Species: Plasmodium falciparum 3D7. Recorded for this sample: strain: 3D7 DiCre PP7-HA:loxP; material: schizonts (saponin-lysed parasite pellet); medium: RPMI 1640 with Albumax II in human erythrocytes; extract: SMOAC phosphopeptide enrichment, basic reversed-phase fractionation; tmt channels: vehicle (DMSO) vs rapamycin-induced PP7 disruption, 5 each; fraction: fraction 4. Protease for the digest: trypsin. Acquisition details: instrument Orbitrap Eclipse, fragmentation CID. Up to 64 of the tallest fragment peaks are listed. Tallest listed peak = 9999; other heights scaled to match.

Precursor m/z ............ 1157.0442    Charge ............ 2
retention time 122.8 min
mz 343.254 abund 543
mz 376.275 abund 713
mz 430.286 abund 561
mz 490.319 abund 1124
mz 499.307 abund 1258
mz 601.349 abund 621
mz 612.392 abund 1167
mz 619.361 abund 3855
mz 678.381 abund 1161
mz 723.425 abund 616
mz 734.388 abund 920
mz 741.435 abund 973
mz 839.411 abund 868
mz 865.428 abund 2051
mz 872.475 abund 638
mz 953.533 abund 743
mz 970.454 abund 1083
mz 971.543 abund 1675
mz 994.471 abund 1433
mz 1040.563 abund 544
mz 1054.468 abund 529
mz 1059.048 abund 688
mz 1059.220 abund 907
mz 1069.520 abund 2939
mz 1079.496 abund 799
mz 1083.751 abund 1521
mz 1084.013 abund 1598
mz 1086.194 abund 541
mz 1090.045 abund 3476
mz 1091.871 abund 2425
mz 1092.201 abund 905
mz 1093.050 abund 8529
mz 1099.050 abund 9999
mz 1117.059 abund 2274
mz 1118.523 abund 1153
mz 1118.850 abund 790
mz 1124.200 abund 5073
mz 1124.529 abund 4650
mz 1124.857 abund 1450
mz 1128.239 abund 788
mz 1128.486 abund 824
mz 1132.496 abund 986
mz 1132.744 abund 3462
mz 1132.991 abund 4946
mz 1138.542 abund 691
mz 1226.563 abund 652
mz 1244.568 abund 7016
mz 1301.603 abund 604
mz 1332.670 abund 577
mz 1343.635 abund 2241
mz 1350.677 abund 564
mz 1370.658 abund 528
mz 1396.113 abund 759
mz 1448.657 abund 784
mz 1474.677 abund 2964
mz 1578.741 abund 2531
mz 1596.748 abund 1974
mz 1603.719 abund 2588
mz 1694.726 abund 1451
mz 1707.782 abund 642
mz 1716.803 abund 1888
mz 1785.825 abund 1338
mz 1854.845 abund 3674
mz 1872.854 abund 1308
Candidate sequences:
  [TMT6plex]-ISS[Phospho]IEMVSYEMDENK[TMT6plex] [98%]
Theoretical neutral mass: 2312.0723 Da
Precursor error: +0.7 ppm
Cleavages seen: 13 of 14
Protein: glutamate--cysteine ligase (PF3D7_0918900, Q8I2W4)
Residues: 222-236
Measured neutral mass: 2312.074 Da
Order not shown by the fragments: S8-Y9
Peak labels: y8 at 1244.568; y3 at 619.361; y10 at 1474.677; b7 at 1069.520; y11 at 1603.719; y9 at 1343.635; y5 at 865.428; b12-H3PO4 at 1596.748; y12 at 1716.803; b7-H3PO4 at 971.543; b12 at 1694.726; y6 at 994.471; y13-H3PO4 at 1785.825; y14-H3PO4 at 1872.854; b3-H3PO4 at 499.307; b4-H3PO4 at 612.392; y2 at 490.319; b6 at 970.454; b5-H3PO4 at 741.435; y4 at 734.388; b5 at 839.411; b10 at 1448.657; y1 at 376.275; b8-H2O at 1138.542; y8-H2O at 1226.563; b6-H3PO4 at 872.475; y3-H2O at 601.349; b9-H2O at 1301.603; b10-H3PO4 at 1350.677; b2 at 430.286; b1 at 343.254